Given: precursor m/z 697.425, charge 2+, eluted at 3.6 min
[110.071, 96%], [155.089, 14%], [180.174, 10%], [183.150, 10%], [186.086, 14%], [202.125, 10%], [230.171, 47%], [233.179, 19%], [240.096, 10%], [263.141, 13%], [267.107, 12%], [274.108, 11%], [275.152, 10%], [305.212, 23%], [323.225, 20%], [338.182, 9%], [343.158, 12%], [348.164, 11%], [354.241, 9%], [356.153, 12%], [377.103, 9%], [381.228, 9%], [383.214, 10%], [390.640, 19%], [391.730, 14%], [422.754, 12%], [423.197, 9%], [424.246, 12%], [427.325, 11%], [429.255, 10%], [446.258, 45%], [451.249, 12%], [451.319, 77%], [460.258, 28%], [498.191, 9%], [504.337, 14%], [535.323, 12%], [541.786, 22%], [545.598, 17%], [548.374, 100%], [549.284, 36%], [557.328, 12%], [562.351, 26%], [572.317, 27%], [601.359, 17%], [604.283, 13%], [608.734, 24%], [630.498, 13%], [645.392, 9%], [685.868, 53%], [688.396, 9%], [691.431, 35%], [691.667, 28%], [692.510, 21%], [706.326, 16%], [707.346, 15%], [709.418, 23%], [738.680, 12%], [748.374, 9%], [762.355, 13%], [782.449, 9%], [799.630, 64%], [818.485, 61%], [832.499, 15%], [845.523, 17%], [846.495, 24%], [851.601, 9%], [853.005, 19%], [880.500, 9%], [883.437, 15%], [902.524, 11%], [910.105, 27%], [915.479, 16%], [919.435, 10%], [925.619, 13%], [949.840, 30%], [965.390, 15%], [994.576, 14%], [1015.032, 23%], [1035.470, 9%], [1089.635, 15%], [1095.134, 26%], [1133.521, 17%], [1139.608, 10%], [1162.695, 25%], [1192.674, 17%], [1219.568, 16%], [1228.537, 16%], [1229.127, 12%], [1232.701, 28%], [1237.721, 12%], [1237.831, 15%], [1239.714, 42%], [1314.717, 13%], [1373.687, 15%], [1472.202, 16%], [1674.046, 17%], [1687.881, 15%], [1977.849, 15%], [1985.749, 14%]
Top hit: (+304.21)-GLSFHPK(+304.21)
Posterior probability: 0.85
Alternative assignments: nothing close
Share of listed intensity explained: 18% | Bonds covered: 4 of 6 | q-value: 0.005 | Source protein: Coatomer subunit alpha (COPA, P53621) | Location: 14-20 | Organism: Homo sapiens | Residues the ladder does not order: G1-S3
Identified fragments: imm H (110.071), intact tag (305.212), y1 (451.319), y2 (548.374), b3 (562.351), b4 (709.418), y4 (832.499)

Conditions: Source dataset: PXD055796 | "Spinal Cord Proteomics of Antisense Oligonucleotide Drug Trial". Sample: Homo sapiens. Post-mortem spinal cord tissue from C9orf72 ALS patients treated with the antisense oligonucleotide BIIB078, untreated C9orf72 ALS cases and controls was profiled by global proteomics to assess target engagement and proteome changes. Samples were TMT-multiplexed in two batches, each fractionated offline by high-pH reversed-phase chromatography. Cleavage enzyme: trypsin. The spectra come from Orbitrap Astral, and fragmentation was by HCD.